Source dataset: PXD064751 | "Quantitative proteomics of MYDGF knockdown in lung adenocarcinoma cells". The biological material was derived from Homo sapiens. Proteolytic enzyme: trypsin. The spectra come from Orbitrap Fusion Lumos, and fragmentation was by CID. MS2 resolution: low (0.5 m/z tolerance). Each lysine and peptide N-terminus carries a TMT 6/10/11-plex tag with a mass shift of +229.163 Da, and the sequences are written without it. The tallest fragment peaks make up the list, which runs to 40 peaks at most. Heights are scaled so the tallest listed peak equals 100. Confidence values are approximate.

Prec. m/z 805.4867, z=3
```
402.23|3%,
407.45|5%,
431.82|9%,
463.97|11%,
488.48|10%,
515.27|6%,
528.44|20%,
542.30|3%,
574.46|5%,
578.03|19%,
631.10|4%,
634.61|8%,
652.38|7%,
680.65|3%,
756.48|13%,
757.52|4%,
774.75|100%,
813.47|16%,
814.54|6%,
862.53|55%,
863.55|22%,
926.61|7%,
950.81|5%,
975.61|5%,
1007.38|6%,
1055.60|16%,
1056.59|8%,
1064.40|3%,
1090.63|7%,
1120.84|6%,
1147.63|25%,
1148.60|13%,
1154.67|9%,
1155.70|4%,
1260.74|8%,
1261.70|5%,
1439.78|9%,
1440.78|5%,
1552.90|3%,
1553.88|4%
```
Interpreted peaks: 862.53 [y7], 1147.63 [y10], 863.55 [y7 13C], 528.44 [b8(2+)], 578.03 [b9(2+)], 813.47 [b6], 1055.60 [b8], 1148.60 [y10 13C], 756.48 [b5], 463.97 [b7(2+)], 488.48 [y8(2+)], 431.82 [y7(2+)], 1154.67 [b9], 1439.78 [b12], 634.61 [b10(2+)], 1260.74 [y11], 1056.59 [b8 13C], 926.61 [b7], 652.38 [y5], 1090.63 [y9], 1120.84 [b19(2+)], 1007.38 [b17(2+)], 814.54 [b6 13C], 515.27 [y4], 1261.70 [y11 13C], 950.81 [b16(2+)], 975.61 [y8], 1440.78 [b12 13C], 574.46 [y10(2+)], 1155.70 [b9 13C], 631.10 [y11(2+)], 757.52 [b5 13C], 1553.88 [b13 13C], 542.30 [b3], 680.65 [y12(2+)], 1552.90 [b13], 1064.40 [b18(2+)], 402.23 [y3]
Rank 1: LAQTLGLEVLGDIPLHLNIR [firm]
Modified residues: only the fixed ones; Theoretical neutral mass: 2413.4260 Da; Cleavages seen: 15 of 19; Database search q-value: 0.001; Source protein: Iron-sulfur cluster transfer protein NUBPL (NUBPL, Q8TB37); Organism: Homo sapiens; Precursor neutral mass: 2413.438 Da